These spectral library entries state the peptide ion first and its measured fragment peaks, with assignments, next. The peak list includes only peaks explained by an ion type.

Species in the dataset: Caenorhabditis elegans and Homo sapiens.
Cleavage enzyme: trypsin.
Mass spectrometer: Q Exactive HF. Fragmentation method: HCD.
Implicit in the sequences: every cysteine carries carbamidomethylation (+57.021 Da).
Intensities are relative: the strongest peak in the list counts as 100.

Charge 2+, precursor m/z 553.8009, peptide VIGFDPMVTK
84.081:10 imm. K-NH3
86.097:100 imm. L/I
104.053:7 imm. M
120.081:37 imm. F
129.102:18 y1-H2O
130.087:10 y1-NH3
143.118:12 int IG-CO
147.113:18 y1
171.113:9 int IG
173.129:4 int VT-CO
177.103:5 int GF-CO
185.165:78 a2
201.106:3 int PM-CO
201.124:5 int VT
205.099:3 int GF
213.159:16 b2
229.100:12 int PM
248.161:6 y2
270.182:4 b3
328.169:9 int PMV
344.127:4 int DPM
347.228:9 y3
417.178:3 int GFDP
429.217:4 int PMVT
575.323:39 y5
690.342:4 y6
894.442:23 y8
P(correct): 0.99

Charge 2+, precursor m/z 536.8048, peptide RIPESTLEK
84.045:6 imm. E-H2O
84.081:32 imm. K-NH3
86.097:55 imm. L/I
101.108:6 imm. K
102.055:19 imm. E
112.087:4 imm. R-NH3
129.102:71 y1-H2O
130.086:45 y1-NH3
147.113:100 y1
215.141:3 int TL
240.135:11 b4-NH3^2
258.145:35 y2-H2O
270.192:8 b2
276.156:19 y2
289.163:3 y5^2
333.682:6 b6-H2O^2
389.242:3 y3
496.289:9 b4
527.798:8 precursor-H2O^2
528.288:4 precursor-NH3^2
565.313:4 b5-H2O
577.322:3 y5
583.320:5 b5
656.372:6 a6
666.360:13 b6-H2O
684.367:34 b6
769.457:22 a7
797.455:24 b7
803.408:6 y7
898.503:19 y8-H2O
926.497:20 b8
P(correct): 0.99

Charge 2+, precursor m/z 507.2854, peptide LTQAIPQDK
74.061:10 imm. T
84.045:18 imm. Q-NH3
84.081:22 imm. K-NH3
86.097:100 imm. L/I
88.040:42 imm. D
101.071:27 imm. Q
129.103:35 y1-H2O
130.087:16 y1-NH3
147.113:36 y1
187.144:19 a2
197.128:11 b2-H2O
215.139:18 b2
244.128:7 y4^2
301.152:7 int TQA
341.146:8 int PQD
391.213:13 y7-H2O^2
487.251:59 y4
671.371:6 y6
P(correct): 0.99

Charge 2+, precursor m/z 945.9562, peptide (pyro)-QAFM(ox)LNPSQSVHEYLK
130.087:26 y1-NH3
136.076:42 imm. Y
147.113:40 y1
260.196:19 y2
330.144:61 b3
423.262:13 y3
477.178:100 b4
640.310:16 b6-CH4SO
689.358:25 y5
875.456:12 y7
1090.548:14 y9
1169.594:13 y10-H2O
1187.614:85 y10
1301.639:27 y11
P(correct): 0.99

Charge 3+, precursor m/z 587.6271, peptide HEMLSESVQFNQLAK
129.103:98 y1-H2O
130.086:64 y1-NH3
147.113:100 y1
157.134:48 int LA-CO
159.113:33 int SV-CO
185.129:28 int LA
187.108:57 int SV
201.124:87 y2-NH3
218.151:50 y2
228.135:19 int VQ
243.109:28 int NQ
267.109:74 b2
331.234:23 y3
380.137:41 b3-H2O
390.176:45 int QFN
398.148:47 b3
398.669:18 b7-H2O^2
511.234:76 b4
580.255:41 b5-H2O
598.267:40 b5
709.301:22 b6-H2O
720.405:85 y6
727.309:56 b6
796.330:99 b7-H2O
814.337:50 b7
831.441:64 y7-NH3
848.462:59 y7
895.403:23 b8-H2O
P(correct): 0.99

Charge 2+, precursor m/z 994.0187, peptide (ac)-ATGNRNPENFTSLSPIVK
147.113:41 y1
183.150:43 int PI-CO
185.093:10 int SP
201.123:14 int SL
211.144:55 int PI
228.172:15 y2-H2O
246.182:88 y2
270.146:9 int SLS-H2O
288.155:6 int SLS
298.177:23 int LSP
310.213:28 int PIV
369.144:10 b4-NH3
397.245:8 int SPIV
456.319:100 y4
498.730:14 b9^2
542.269:17 b5
543.351:33 y5
572.262:35 b10^2
613.785:13 b11-H2O^2
622.786:18 b11^2
656.314:40 b6
657.302:32 b12-H2O^2
713.849:7 b13-H2O^2
743.465:6 y7
757.360:6 b14-H2O^2
766.369:12 b14^2
882.409:33 b8
985.011:14 precursor-H2O^2
996.449:27 b9
1115.521:13 a10
1143.513:20 b10
1226.554:6 b11-H2O
1244.571:20 b11
1313.579:16 b12-H2O
1331.606:21 b12
1416.681:33 a13
1444.674:33 b13
1503.719:44 a14
1513.703:29 b14-H2O
1531.715:73 b14
1713.861:30 a16
1741.848:20 b16
1840.911:12 b17
P(correct): 0.99